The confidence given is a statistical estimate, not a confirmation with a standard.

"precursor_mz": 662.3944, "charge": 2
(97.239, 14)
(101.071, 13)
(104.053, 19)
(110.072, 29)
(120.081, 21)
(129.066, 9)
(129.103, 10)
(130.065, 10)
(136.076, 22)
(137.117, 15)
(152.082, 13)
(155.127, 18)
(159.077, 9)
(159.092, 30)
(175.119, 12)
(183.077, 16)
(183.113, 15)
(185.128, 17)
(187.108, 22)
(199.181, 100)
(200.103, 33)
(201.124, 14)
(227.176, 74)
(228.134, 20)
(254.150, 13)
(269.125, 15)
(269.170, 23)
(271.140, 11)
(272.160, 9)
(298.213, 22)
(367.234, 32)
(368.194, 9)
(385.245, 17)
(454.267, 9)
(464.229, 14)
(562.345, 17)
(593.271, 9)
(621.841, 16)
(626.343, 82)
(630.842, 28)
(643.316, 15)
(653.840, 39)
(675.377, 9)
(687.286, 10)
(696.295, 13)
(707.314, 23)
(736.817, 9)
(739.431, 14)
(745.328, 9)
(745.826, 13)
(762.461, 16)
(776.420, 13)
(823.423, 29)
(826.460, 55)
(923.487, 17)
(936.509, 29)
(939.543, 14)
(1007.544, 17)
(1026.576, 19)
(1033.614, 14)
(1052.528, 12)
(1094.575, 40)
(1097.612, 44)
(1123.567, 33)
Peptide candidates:
1. LIASISLPQM[Oxidation]VK[Label:13C(6)15N(2)]	confident, 99%
Mods: oxidation on M10 and a heavy SILAC label on K12
Chemical formula: C53[13C]6H106N12[15N]2O17S
Monoisotopic mass: 1322.7723 Da
Cleavages seen: 7 of 11
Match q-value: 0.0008
Protein: GH07286p (Dmel\CG13850, Q9VD14)
Residues: 196-207
Organism: Drosophila melanogaster
Measured neutral mass: 1322.774 Da
Fragment matches:
(97.239, 14) = unknown
(101.071, 13) = Q immonium
(104.053, 19) = M immonium
(110.072, 29) = unknown
(120.081, 21) = unknown
(129.066, 9) = unknown
(129.103, 10) = unknown
(130.065, 10) = unknown
(136.076, 22) = unknown
(137.117, 15) = y1-H2O
(152.082, 13) = unknown
(155.127, 18) = y1
(159.077, 9) = unknown
(159.092, 30) = unknown
(175.119, 12) = unknown
(183.077, 16) = unknown
(183.113, 15) = unknown
(185.128, 17) = unknown
(187.108, 22) = unknown
(199.181, 100) = a2
(200.103, 33) = unknown
(201.124, 14) = unknown
(227.176, 74) = b2
(228.134, 20) = unknown
(254.150, 13) = int(IAS-H2O)
(269.125, 15) = unknown
(269.170, 23) = unknown
(271.140, 11) = unknown
(272.160, 9) = int(IAS)
(298.213, 22) = b3
(367.234, 32) = b4-H2O
(368.194, 9) = unknown
(385.245, 17) = b4
(454.267, 9) = unknown
(464.229, 14) = unknown
(562.345, 17) = y5-CH4SO
(593.271, 9) = unknown
(621.841, 16) = unknown
(626.343, 82) = y5
(630.842, 28) = unknown
(643.316, 15) = unknown
(653.840, 39) = unknown
(675.377, 9) = unknown
(687.286, 10) = unknown
(696.295, 13) = unknown
(707.314, 23) = unknown
(736.817, 9) = unknown
(739.431, 14) = y6
(745.328, 9) = unknown
(745.826, 13) = unknown
(762.461, 16) = y7-CH4SO
(776.420, 13) = unknown
(823.423, 29) = unknown
(826.460, 55) = y7
(923.487, 17) = unknown
(936.509, 29) = unknown
(939.543, 14) = y8
(1007.544, 17) = unknown
(1026.576, 19) = y9
(1033.614, 14) = y10-CH4SO
(1052.528, 12) = unknown
(1094.575, 40) = unknown
(1097.612, 44) = y10
(1123.567, 33) = unknown

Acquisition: Origin (species): Drosophila melanogaster. The sample: strain: S2R+; material: cells; silac mix: Hakai knockdown (heavy) vs lacZ control knockdown (light), forward. Digested with trypsin. Setup: Q Exactive Plus, HCD.